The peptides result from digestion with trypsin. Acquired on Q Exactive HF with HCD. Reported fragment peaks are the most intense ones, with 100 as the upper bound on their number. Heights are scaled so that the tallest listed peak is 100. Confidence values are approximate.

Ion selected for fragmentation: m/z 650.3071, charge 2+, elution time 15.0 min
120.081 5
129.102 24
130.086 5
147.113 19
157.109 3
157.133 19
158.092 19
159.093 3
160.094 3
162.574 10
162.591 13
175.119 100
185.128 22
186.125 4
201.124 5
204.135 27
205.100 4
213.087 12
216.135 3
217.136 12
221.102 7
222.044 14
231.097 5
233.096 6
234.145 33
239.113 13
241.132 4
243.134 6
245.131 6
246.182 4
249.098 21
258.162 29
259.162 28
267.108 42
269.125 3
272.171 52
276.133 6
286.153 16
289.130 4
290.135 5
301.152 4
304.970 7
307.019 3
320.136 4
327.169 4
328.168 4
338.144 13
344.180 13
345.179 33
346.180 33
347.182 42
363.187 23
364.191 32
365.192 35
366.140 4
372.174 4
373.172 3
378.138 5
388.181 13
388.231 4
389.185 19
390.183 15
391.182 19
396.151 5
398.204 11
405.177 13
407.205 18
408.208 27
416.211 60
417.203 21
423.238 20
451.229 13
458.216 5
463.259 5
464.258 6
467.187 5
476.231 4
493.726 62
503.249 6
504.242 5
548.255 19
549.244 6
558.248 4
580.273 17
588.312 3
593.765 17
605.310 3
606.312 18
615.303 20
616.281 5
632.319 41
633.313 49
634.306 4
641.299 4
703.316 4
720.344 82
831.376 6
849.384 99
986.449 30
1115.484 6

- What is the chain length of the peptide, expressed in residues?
  11 residues in total.

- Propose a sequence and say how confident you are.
  1) LAEHEATC[Carbamidomethyl]VNR - 99%

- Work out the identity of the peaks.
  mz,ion
157.109,y1-H2O
157.133,a2
158.092,y1-NH3
175.119,y1
185.128,b2
320.136,internal AEH-H2O
338.144,internal AEH
378.138,internal EHE-H2O
388.231,y3
396.151,internal EHE
423.238,a4
451.229,b4
467.187,internal AEHE
493.726,y8^2
548.255,y4
549.244,y9-H2O^2
558.248,y9^2
580.273,b5
593.765,y10^2
641.299,parent-H2O^2
703.316,y6-NH3
720.344,y6
831.376,y7-H2O
849.384,y7
986.449,y8
1115.484,y9

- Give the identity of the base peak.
  Ion: y1. m/z: 175.119. Corresponds to the last residue (R), charge 1+.

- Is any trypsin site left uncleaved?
  It has none.

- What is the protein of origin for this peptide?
  Gametocyte-specific factor 1-like (Gtsf1l, Q9CWD0), residues 56 to 66 (not unique: other genes encoding it, 1).

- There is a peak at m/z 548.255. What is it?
  The m/z 548.255 peak is y4, meaning the last 4 residues (CVNR), charge 1+.